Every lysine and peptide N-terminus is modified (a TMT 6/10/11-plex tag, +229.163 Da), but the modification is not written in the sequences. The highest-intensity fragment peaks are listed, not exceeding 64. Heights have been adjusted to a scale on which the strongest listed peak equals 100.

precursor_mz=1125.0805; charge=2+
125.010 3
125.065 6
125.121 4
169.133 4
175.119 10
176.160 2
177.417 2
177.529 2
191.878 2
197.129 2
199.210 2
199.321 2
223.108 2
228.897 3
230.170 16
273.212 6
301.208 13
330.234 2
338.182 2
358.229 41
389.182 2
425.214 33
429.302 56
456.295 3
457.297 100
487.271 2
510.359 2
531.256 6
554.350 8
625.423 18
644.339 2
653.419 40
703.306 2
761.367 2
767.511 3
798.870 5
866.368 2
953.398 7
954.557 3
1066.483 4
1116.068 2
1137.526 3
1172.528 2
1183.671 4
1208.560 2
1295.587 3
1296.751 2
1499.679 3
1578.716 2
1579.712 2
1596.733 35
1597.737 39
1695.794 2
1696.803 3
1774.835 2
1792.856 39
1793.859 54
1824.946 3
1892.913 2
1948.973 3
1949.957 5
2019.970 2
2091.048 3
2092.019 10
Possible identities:
1. AGVPVPGFSAAISYYDSYR [99%]
Molecular formula: C102[13C]4H154N23[15N]O30
Monoisotopic mass: 2248.1367 Da
Precursor error: +4.3 ppm
Backbone bonds with an ion: 16 of 18
Observed mass: 2248.146 Da
Order not shown by the fragments: G7-F8, Y15-D16
Matched peaks:
| m/z | ion |
|---|---|
| 457.297 | b3+ |
| 429.302 | a3+ |
| 1793.859 | y16+ 13C |
| 358.229 | b2+ |
| 653.419 | b5+ |
| 1792.856 | y16+ |
| 1597.737 | y14+ 13C |
| 1596.733 | y14+ |
| 425.214 | y3+ |
| 625.423 | a5+ |
| 230.170 | cleaved tag |
| 301.208 | b1+ |
| 175.119 | y1+ |
| 554.350 | b4+ |
| 953.398 | y7+ |
| 273.212 | a1+ |
| 531.256 | int PGFSAA |
| 798.870 | y14++ |
| 1066.483 | y8+ |
| 169.133 | int VP-CO |
| 1183.671 | b11+ |
| 1295.587 | y11+ |
| 1137.526 | y9+ |
| 1696.803 | y15+ 13C |
| 1499.679 | y13+ |
| 954.557 | b8+ |
| 1824.946 | b16+ |
| 1695.794 | y15+ |
| 1296.751 | b12+ |
| 330.234 | a2+ |
| 1579.712 | y14-NH3+ |
| 866.368 | y6+ |
| 1116.068 | prec-H2O++ |
| 338.182 | y2+ |
| 389.182 | int PGFS |
| 1208.560 | y10+ |
| 197.129 | int VP |
| 1774.835 | y16-H2O+ |
| 1578.716 | y14-H2O+ |
| 703.306 | y5+ |

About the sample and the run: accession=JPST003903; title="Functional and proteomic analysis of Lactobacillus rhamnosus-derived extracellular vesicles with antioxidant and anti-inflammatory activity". Species: Lacticaseibacillus rhamnosus. Vesicles lysed in 8 M urea, reduced with DTT, alkylated with iodoacetamide, trypsin digested, C18 desalted, TMT 6-plex labelled and pooled; nano-LC on PepMap C18 50 cm, 180 min gradient, Orbitrap Exploris 480. Experimental condition: strain: BS-Pro-8 (KCTC 15876BP); material: bacterial vesicles (extracellular vesicles and cell-derived vesicles, pooled); method: TMT 6-plex, nano-LC C18, Orbitrap Exploris 480; tmt channels: extracellular vesicles and cell-derived vesicles. Digestion enzyme: trypsin. Fragmentation: HCD.